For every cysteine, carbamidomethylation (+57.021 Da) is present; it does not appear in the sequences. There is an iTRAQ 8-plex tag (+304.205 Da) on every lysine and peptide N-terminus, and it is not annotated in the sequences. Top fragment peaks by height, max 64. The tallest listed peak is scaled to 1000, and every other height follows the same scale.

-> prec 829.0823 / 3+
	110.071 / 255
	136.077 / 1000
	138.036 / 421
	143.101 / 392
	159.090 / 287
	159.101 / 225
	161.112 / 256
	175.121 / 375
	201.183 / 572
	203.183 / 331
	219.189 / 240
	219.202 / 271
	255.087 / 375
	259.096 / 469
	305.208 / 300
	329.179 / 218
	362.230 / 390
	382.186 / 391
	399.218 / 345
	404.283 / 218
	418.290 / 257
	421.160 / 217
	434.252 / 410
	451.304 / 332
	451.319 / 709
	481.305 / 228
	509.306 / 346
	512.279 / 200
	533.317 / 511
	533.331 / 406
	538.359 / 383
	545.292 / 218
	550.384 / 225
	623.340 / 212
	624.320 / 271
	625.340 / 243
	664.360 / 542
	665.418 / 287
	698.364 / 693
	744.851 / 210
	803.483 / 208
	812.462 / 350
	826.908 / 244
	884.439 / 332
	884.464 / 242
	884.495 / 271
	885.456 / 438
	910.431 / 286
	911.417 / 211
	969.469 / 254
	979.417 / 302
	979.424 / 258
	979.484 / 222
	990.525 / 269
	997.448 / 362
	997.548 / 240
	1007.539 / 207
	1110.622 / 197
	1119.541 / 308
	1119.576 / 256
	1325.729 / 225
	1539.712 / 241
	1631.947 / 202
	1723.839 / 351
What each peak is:
175.12: y1+
399.22: y3+
698.36: y5+
884.46: y6+
997.55: y7+
1110.62: y8+
1325.73: y10+
362.23: b1+
509.31: b2+
624.32: b3+
910.43: b6+
997.45: b7+
382.19: y3-NH3+
979.42: b7-H2O+
481.31: a2+
969.47: a7+
110.07: imm. H
136.08: imm. Y
159.09: imm. W
Potential peptides:
#1 GFDDGNSYTNLLWWIHSR (99%)
Elemental formula: C107[13C]7H161N30[15N]O32
Calculated mass: 2484.2129 Da
Share of listed intensity explained: 32%
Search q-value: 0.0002
Species: Arachis hypogaea
Neutral mass: 2484.225 Da
Residues whose order the peaks leave open: D4-N6, T9-N10, W14-I15, H16-S17

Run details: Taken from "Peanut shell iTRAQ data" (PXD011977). The sample was sourced from Arachis hypogaea. The sample: run type: fraction series; material: shell; extract: high-pH reversed-phase peptide fraction; itraq channels: mixed treatment conditions. Digestion was done with trypsin. Which instrument? TripleTOF 5600.